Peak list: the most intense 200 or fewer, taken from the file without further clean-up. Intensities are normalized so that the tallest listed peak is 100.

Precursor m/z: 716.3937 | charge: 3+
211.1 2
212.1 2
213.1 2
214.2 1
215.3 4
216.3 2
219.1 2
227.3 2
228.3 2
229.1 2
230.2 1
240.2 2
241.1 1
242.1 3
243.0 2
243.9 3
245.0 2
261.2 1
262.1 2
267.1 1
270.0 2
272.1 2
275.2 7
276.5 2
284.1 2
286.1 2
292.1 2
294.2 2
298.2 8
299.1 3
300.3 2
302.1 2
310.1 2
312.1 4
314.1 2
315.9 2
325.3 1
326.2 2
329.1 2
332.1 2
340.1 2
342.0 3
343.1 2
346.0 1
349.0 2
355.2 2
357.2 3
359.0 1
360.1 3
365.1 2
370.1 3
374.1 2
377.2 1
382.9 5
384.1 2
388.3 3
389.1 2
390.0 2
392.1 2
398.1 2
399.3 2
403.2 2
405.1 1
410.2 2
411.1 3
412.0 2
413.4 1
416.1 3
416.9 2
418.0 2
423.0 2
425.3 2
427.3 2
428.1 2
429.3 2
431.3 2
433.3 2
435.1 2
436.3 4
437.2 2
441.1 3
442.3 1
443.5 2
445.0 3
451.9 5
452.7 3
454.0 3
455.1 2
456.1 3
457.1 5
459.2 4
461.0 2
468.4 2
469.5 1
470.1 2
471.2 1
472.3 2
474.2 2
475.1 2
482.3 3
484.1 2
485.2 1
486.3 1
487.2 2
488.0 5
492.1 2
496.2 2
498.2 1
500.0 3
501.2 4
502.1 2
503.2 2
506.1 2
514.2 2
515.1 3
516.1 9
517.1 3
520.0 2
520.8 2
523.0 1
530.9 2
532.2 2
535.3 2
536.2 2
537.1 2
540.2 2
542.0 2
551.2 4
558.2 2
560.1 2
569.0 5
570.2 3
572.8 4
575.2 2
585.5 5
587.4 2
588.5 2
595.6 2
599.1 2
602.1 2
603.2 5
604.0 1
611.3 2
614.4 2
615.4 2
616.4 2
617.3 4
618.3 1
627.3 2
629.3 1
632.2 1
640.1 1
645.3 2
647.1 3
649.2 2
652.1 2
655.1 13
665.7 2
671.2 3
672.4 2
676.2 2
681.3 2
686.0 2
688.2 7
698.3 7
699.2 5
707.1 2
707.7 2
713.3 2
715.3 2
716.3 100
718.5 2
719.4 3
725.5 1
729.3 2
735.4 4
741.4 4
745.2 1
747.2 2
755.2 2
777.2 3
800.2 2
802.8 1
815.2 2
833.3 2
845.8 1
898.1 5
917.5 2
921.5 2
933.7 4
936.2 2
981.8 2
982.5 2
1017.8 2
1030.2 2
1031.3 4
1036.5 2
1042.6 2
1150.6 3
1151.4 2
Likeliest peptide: IAPAEIASMLNDWYLAIKK
How sure: 90%
Elemental formula: C100H159N23O27S; Calculated mass: 2146.1496 Da; Precursor error: +4.5 ppm; Share of listed intensity explained: 9%; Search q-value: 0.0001; Organism: Bacillus subtilis; Observed mass: 2146.159 Da; Order not fixed by the main ion series: I1-A2, I6-L10, Y14-L15
Interpreted peaks:
275.2: y_2
388.3: y_3
459.2: y_4
482.3: b_5
655.1: y_17^3
735.4: y_6
898.1: y_15^2
921.5: y_7
933.7: y_16^2
1036.5: y_8
1150.6: y_9
1151.4: y_9 13C

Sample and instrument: Organism(s): Bacillus subtilis subsp. subtilis NCIB 3610 = ATCC 6051 = DSM 10. Conditions of this sample: strain: NCIB 3610; material: pellicle biofilm cells; time: 32 h. enzyme=trypsin. Note that fragmentation was by HCD. Fragments were measured at unit resolution, so match them within 0.5 m/z.